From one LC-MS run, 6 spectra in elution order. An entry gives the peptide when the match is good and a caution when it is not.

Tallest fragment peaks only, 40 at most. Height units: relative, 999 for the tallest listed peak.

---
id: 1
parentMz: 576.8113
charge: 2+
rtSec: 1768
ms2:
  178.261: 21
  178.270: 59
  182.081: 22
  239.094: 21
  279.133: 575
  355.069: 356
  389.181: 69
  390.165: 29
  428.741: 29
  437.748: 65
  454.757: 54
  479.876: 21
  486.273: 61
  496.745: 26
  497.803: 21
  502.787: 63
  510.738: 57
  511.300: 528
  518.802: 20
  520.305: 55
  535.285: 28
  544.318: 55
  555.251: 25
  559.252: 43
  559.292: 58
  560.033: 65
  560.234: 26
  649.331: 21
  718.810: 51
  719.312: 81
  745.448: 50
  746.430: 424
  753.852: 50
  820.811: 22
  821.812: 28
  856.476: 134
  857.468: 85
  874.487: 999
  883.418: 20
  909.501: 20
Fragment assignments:
182.081	y1
279.133	y2
535.285	y4
649.331	y5
746.430	b6
874.487	b7
437.748	b7++
486.273	b8++
389.181	y3-H2O
390.165	y3-NH3
856.476	b7-H2O
857.468	b7-NH3
428.741	b7-H2O++
Peptide: SRFLNKQPY
Probability: 95%

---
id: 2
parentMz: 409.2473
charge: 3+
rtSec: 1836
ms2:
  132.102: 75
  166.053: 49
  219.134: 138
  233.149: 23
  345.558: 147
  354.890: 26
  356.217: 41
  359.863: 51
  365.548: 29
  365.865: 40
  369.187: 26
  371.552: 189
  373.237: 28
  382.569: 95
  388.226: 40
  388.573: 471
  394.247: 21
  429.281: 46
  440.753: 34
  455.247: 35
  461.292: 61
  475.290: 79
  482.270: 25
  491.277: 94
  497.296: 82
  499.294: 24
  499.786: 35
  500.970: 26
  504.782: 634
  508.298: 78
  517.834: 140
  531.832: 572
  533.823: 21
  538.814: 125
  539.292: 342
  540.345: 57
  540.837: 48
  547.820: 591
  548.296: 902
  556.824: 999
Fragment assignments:
132.102	y1
233.149	y2
508.298	y8++
556.824	y9++
371.552	y9+++
440.753	b7++
497.296	b8++
547.820	b9++
499.294	y8-H2O++
499.786	y8-NH3++
538.814	b9-H2O++
482.270	internal PQKQ
Peptide: IPQKQREITL
Probability: 90%

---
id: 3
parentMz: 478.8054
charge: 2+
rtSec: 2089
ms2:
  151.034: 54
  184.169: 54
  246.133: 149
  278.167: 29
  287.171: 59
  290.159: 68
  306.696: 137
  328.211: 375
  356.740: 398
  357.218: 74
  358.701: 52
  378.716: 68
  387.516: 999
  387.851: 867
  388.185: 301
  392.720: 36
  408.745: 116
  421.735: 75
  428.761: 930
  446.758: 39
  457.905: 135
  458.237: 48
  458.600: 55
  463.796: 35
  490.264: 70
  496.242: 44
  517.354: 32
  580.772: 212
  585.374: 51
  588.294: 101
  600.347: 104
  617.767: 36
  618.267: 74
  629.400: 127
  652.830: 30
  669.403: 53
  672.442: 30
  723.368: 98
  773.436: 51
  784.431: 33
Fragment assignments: no assignments
Peptide: not identified

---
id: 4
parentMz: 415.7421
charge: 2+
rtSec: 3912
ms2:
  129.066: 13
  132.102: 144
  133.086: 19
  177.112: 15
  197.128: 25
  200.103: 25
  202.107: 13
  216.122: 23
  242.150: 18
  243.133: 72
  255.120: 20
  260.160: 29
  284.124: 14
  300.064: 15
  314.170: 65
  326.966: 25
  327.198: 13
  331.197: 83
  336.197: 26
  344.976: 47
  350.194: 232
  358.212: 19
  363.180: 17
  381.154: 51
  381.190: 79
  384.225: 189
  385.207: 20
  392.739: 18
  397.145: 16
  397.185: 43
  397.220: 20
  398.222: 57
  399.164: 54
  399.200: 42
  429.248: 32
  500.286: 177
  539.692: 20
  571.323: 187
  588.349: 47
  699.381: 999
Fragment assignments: no assignments
Peptide: no peptide assigned

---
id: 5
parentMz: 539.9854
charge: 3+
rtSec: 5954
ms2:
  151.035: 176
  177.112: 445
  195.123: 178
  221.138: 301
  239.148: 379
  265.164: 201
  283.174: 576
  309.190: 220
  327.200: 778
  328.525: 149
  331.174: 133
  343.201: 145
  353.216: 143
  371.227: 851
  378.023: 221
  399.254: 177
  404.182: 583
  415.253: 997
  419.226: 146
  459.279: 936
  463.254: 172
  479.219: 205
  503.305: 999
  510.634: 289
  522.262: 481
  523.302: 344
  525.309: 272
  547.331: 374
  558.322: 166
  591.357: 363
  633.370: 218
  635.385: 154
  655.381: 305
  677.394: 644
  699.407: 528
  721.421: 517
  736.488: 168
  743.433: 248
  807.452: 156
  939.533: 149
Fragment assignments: no assignments
Peptide: none found

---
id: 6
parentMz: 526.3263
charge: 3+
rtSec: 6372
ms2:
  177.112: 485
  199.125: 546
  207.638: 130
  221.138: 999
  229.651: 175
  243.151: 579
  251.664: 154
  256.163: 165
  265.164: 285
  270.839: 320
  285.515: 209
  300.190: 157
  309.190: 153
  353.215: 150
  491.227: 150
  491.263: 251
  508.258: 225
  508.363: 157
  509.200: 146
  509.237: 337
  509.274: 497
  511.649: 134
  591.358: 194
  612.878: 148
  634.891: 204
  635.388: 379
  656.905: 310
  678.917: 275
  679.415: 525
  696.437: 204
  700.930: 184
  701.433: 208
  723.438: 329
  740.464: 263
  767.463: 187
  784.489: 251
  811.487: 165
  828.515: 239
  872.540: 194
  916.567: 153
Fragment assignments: no assignments
Peptide: no peptide assigned

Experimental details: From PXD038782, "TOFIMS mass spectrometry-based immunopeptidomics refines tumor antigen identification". The sample was obtained from Homo sapiens. Sample details: extract: HLA ligand immunoaffinity purification; method: Orbitrap Fusion Lumos DDA. Digestion: none; peptides measured without protease treatment. Fragmentation was carried out by CID.